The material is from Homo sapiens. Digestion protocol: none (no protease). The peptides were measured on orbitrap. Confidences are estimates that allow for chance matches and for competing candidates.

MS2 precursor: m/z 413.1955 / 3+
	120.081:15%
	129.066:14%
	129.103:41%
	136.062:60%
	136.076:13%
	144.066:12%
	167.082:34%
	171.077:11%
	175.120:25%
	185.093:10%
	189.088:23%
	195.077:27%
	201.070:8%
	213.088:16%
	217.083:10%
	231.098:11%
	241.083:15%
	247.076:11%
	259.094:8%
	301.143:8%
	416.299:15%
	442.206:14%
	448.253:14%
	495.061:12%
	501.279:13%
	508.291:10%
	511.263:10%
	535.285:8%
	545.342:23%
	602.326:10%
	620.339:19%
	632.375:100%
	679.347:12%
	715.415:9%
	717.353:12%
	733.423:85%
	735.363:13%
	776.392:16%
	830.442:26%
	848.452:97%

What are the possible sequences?
1. EEMDTSERKI | 99%

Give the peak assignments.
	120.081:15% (?)
	129.066:14% (?)
	129.103:41% (?)
	136.062:60% (?)
	136.076:13% (?)
	144.066:12% (?)
	167.082:34% (?)
	171.077:11% (internal-TS-H2O)
	175.120:25% (?)
	185.093:10% (?)
	189.088:23% (internal-TS)
	195.077:27% (?)
	201.070:8% (?)
	213.088:16% (?)
	217.083:10% (internal-DT)
	231.098:11% (a2)
	241.083:15% (b2-H2O)
	247.076:11% (internal-MD)
	259.094:8% (b2)
	301.143:8% (?)
	416.299:15% (y3)
	442.206:14% (?)
	448.253:14% (?)
	495.061:12% (?)
	501.279:13% (internal-SERK)
	508.291:10% (?)
	511.263:10% (?)
	535.285:8% (?)
	545.342:23% (y4)
	602.326:10% (?)
	620.339:19% (?)
	632.375:100% (y5)
	679.347:12% (?)
	715.415:9% (y6-H2O)
	717.353:12% (?)
	733.423:85% (y6)
	735.363:13% (?)
	776.392:16% (?)
	830.442:26% (y7-H2O)
	848.452:97% (y7)

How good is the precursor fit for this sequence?
Expected m/z 413.1958; deviation -0.8 ppm.

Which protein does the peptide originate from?
Kanadaptin (SLC4A1AP, Q9BWU0), residues 262 to 271.